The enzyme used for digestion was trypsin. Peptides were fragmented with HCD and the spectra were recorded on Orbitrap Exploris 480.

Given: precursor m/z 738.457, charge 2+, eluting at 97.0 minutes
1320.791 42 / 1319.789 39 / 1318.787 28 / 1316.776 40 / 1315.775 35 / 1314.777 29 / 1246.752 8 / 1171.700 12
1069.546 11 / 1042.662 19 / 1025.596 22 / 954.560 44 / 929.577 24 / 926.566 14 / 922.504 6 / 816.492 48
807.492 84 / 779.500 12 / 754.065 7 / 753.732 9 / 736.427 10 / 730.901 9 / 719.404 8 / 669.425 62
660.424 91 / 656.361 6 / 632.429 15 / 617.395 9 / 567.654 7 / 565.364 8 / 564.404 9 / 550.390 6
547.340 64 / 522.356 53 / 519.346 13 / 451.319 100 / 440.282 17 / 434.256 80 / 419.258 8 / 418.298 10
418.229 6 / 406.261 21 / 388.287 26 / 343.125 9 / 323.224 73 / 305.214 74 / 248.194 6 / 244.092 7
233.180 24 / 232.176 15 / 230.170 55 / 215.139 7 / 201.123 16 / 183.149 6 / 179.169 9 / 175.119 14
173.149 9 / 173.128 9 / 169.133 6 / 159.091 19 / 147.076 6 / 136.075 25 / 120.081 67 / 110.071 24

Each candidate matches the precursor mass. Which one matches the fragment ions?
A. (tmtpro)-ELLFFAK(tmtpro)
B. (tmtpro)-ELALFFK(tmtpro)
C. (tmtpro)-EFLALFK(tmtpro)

A. Matched b and y ions: 12 for A, 6 for B and 4 for C.

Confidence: 99%
Fragment annotation: [(120.081, "imm. F"), (305.214, "tag ion"), (406.261, "a1"), (434.256, "b1"), (451.319, "y1"), (519.346, "a2"), (522.356, "y2"), (547.340, "b2"), (632.429, "a3"), (660.424, "b3"), (669.425, "y3"), (779.500, "a4"), (807.492, "b4"), (816.492, "y4"), (926.566, "a5"), (929.577, "y5"), (954.560, "b5"), (1025.596, "b6"), (1042.662, "y6")]